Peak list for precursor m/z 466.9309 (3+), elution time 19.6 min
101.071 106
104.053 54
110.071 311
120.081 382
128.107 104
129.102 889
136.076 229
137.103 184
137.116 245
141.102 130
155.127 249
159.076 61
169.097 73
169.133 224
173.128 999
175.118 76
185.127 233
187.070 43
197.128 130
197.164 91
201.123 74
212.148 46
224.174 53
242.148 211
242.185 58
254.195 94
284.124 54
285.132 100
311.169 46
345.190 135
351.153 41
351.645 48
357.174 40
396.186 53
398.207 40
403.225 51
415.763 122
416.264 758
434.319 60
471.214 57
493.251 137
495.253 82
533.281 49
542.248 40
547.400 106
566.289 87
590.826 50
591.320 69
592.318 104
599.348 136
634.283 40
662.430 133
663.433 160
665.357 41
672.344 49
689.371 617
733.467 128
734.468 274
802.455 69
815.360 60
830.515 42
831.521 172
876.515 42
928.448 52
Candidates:
1) SIQGHHVC[Carbamidomethyl]LLVK[Label:13C(6)15N(2)] (prob. 0.30)
2) other (prob. 0.70)
Neutral mass: 1397.771 Da
Identified fragments:
ion	m/z
y1	155.127
y2	254.195
y7	876.515
b2	201.123
y1-H2O	137.116
y10-NH3^2	591.320
b3-H2O	311.169
a2	173.128
Q immonium	101.071
H immonium	110.071

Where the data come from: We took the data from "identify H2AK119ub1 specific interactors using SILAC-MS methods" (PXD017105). The sample originates from Homo sapiens. Sample conditions: strain: HEK293T; material: nuclear extract pull-down; extract: mononucleosome pull-down, in-gel digest; bait: H2AK119ub1 mononucleosome and unmodified H2A mononucleosome mixed. The protein sample was treated with trypsin for digestion. Spectra from Q Exactive, fragmentation method HCD.